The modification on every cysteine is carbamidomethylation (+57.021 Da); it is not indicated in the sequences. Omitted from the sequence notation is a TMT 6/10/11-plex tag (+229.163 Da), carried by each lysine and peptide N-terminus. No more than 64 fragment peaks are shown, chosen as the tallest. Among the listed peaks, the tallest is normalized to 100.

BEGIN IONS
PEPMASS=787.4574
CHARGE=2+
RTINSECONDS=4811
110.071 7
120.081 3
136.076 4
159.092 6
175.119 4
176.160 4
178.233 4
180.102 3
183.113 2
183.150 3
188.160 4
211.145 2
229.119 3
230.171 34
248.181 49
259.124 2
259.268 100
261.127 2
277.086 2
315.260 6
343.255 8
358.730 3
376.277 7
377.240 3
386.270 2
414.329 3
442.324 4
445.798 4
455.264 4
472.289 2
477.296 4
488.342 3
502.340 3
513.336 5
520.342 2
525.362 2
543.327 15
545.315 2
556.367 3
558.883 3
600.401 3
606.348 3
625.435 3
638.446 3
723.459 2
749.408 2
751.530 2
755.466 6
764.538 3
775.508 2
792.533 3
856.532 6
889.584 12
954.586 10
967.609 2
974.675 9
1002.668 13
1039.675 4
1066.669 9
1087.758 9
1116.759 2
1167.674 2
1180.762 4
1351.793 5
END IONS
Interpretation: LVM(ox)LLTN(deam)APSIR
Estimated confidence: toss-up, 45%
Precursor neutral mass: 1572.900 Da
Annotation: y1 175.119, cleaved tag 230.171, a1 315.260, b1 343.255, a2 414.329, b2 442.324, y4-17 455.264, y4 472.289, b3-64 525.362, y5 543.327, b4-64 638.446, b5-64 751.530, p-64^2 755.466, b7-64 967.609, y11-64 1167.674

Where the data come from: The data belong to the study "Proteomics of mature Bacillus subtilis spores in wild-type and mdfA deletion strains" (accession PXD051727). Biological source: Bacillus subtilis PY79. The sample: strain: PY79; material: mature spores; extract: high pH reversed-phase peptide fraction; fraction: 8. enzyme=trypsin. MS instrument: Orbitrap Fusion.